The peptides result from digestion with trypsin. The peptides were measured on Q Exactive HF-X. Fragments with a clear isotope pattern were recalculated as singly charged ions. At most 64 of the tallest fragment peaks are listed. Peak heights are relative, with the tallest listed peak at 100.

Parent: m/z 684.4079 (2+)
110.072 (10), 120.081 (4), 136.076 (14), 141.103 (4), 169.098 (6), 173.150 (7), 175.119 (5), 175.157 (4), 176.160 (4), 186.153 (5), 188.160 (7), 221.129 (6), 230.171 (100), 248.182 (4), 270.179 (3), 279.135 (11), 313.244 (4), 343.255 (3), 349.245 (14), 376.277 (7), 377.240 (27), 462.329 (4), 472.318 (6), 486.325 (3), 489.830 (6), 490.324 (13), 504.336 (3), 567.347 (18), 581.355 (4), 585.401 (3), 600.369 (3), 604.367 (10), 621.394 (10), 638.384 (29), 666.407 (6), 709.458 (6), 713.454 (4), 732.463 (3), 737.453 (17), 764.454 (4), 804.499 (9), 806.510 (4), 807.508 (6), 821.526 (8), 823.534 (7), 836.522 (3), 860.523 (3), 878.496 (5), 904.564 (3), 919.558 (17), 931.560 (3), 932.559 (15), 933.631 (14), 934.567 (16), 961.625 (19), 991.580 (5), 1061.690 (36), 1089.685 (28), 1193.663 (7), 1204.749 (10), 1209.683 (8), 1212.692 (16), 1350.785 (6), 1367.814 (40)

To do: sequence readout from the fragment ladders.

A neutral mass of 1366.801 Da follows from the precursor at m/z 684.4079 with charge 2+.

y series, read from the C-terminus, beginning at water plus a proton (19.018):
y2 279.135: +260.117 = a gap (could be L/I + M(+15.99), or P + Y, in either order)
y4 764.454: +485.319 = a gap (could be K(+229.16) + Q, in either order)
y5 878.496: +114.042 = N
y6 991.580: +113.084 = L/I
From the end of the y ladder to the whole peptide (MH+): 376.23 = F with the terminal +229.16

b series, reading in from the N-terminus, initial value a proton (1.007):
b1 377.240: +376.233 = F with the terminal +229.16
b2 490.324: +113.084 = L/I
b3 604.367: +114.043 = N
b4 961.625: +357.258 = K(+229.16)
b5 1089.685: +128.060 = Q
Delta (MH+ - H2O - last b): 260.11 = a gap (could be L/I + M(+15.99), or P + Y, in either order)

That gives [TMT6plex]-FLNK[TMT6plex]Q{260.117}; these steps do not settle the rest. L is written for L/I.

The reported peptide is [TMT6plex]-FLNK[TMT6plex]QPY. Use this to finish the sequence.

Gap 260.117 -> PY (260.116)
The peptide's calculated mass is 1366.801 Da.

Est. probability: 95%
Identified fragments: 120.081 = immonium F, 136.076 = immonium Y, 230.171 = whole tag, 279.135 = y2, 349.245 = a1, 377.240 = b1, 462.329 = a2, 472.318 = b2-H2O, 490.324 = b2, 600.369 = int. NK[TMT6plex]Q, 604.367 = b3, 713.454 = int. LNK[TMT6plex]Q, 764.454 = y4, 878.496 = y5, 933.631 = a4, 961.625 = b4, 991.580 = y6, 1061.690 = a5, 1089.685 = b5, 1367.814 = precursor